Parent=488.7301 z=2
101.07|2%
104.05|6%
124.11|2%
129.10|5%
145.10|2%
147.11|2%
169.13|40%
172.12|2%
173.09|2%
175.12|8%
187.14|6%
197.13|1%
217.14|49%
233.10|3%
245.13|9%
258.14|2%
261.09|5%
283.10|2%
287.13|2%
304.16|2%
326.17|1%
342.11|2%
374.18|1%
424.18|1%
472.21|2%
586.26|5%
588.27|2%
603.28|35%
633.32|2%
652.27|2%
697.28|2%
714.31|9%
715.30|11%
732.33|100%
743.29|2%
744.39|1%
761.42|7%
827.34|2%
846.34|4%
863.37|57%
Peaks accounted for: [(175.12, "y1 +R"), (304.16, "y2 +E"), (603.28, "y5 +NGQ"), (732.33, "y6 +E"), (863.37, "y7 +M"), (245.13, "b2 +IM"), (374.18, "b3 +E"), (287.13, "y2-NH3"), (472.21, "y4-NH3"), (586.26, "y5-NH3"), (714.31, "y6-H2O"), (715.30, "y6-NH3"), (846.34, "y7-NH3"), (217.14, "a2"), (233.10, "ME-CO internal"), (261.09, "ME internal"), (101.07, "Imm-Q"), (104.05, "Imm-M")]
Rank 1: IMENGQER (0.99)
Mods: none
Chemical formula: C38H65N13O15S
Precursor error: +1.3 ppm
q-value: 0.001
Measured neutral mass: 975.446 Da

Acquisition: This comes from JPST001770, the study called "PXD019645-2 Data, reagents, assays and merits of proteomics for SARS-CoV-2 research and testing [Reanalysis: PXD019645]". Enzyme: trypsin. Instrument | Orbitrap Fusion Lumos.